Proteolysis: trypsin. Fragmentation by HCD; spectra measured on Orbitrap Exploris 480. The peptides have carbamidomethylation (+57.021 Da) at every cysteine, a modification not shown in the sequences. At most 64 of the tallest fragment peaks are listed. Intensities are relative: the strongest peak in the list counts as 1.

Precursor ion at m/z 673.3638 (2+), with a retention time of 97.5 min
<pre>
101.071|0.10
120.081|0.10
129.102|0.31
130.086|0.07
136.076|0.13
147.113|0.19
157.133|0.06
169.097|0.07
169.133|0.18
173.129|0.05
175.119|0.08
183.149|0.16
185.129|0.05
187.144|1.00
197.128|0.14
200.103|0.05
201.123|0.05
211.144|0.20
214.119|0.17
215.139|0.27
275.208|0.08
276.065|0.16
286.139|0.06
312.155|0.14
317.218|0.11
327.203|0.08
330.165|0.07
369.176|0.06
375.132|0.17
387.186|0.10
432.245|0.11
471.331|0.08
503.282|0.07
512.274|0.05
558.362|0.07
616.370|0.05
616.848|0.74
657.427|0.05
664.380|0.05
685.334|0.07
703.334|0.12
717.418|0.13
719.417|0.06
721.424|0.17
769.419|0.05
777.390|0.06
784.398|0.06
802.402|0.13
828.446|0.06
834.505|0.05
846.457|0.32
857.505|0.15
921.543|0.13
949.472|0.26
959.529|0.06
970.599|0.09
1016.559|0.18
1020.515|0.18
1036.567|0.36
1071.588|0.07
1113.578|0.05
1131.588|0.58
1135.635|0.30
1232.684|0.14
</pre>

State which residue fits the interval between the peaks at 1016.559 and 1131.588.
The match is aspartate (D): gap 115.029, residue mass 115.027.

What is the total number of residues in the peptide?
13 residues.

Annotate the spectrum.
y1 +K at 147.113 | y3 +GI at 317.218 | y4 +N(deam) at 432.245 | y5 +A at 503.282 | y6 +L at 616.370 | y7 +T at 717.418 | y8 +E at 846.457 | y10 +GI at 1016.559 | y11 +D at 1131.588 | b2 +TI at 215.139 | b3 +D at 330.165 | b4 +G at 387.186 | y1-H2O at 129.102 | y1-NH3 at 130.086 | y8-H2O at 828.446 | y11-H2O at 1113.578 | b2-H2O at 197.128 | b3-H2O at 312.155 | b4-H2O at 369.176 | a2 at 187.144 | internal IDG at 286.139

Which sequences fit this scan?
TIDGIETLAN(deam)GIK, probability 99%

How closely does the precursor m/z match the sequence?
Calculation gives m/z 673.3641, hence an error of -0.5 ppm.

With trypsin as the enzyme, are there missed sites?
No missed cleavages.